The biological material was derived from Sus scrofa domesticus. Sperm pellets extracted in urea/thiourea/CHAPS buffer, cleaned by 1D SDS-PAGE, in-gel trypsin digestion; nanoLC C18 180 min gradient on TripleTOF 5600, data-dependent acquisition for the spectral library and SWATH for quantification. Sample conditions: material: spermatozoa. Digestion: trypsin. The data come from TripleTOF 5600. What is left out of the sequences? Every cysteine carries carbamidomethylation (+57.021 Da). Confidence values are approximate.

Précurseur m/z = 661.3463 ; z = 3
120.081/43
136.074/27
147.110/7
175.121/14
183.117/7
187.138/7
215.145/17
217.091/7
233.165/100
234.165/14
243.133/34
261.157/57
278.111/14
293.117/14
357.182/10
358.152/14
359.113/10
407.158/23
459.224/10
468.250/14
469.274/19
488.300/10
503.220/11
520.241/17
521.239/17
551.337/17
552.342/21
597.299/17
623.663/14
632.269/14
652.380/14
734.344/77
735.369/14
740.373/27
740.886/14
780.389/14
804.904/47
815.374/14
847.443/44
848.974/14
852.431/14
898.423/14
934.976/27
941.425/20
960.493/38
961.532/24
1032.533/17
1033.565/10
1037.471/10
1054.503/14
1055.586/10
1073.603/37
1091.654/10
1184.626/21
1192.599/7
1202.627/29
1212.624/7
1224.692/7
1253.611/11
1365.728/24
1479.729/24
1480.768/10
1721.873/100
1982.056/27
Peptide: LFLENYELILHEGTYK [very strong, 99%]
Matched intensity: 61%
Backbone bonds with an ion: 12 of 15
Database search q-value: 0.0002
Protein match: Mucin 5B, oligomeric mucus/gel-forming (MUC5B, A0A8W4FBP7)
Residues: 908-923
Peak assignments:
| m/z | ion |
|---|---|
| 1721.873 | y14 |
| 233.165 | a2 |
| 734.344 | y6 |
| 261.157 | b2 |
| 804.904 | y13^2 |
| 847.443 | y7 |
| 120.081 | immonium F |
| 1073.603 | y9 |
| 243.133 | int LE |
| 1202.627 | y10 |
| 740.373 | y12^2 |
| 934.976 | y15^2 |
| 136.074 | immonium Y |
| 1479.729 | y12 |
| 1365.728 | y11 |
| 407.158 | int ENY |
| 1184.626 | y10-H2O |
| 520.241 | int LENY |
| 597.299 | y5 |
| 278.111 | int NY |
| 468.250 | y4 |
| 780.389 | b6 |
| 852.431 | y14-H2O^2 |
| 1055.586 | y9-H2O |
| 147.110 | y1 |